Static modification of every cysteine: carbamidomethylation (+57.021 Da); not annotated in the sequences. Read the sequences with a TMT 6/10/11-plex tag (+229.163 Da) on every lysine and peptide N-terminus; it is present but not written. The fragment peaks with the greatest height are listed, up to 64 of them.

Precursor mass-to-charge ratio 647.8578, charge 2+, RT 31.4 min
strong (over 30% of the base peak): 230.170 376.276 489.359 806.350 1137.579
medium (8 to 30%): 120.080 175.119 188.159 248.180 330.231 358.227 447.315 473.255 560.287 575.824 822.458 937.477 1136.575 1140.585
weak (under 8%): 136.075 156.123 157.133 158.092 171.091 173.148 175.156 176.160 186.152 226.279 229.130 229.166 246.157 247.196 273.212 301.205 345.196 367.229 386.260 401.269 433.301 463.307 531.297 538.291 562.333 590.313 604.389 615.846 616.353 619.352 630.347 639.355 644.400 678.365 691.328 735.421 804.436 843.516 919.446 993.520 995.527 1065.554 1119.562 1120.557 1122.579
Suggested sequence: QDSMDLK (confident)
Modifications: only the fixed ones | Chemical formula: C49[13C]8H97N11[15N]2O18S | Mass error: +0.5 ppm | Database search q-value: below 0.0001 | From protein: Glutamine--fructose-6-phosphate aminotransferase [isomerizing] 2 (GFPT2, O94808) | Taxon: Homo sapiens | Neutral mass: 1293.701 Da
Explained peaks:
  230.17 whole tag
  330.23 a1
  358.23 b1
  376.28 y1
  473.26 b2
  489.36 y2
  560.29 b3
  604.39 y3
  691.33 b4
  735.42 y4
  804.44 y5-H2O
  806.35 b5
  822.46 y5
  919.45 b6
  937.48 y6

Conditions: Material from Homo sapiens was analysed. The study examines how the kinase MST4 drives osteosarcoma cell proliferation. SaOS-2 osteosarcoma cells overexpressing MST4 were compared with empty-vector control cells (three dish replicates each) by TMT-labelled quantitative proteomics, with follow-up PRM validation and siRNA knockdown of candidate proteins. The sample: strain: SaOS-2; material: osteosarcoma cells; tmt mix: MST4 overexpression and empty vector control, three replicates each. Digestion protease: trypsin. Fragmentation by HCD; spectra measured on Orbitrap Fusion.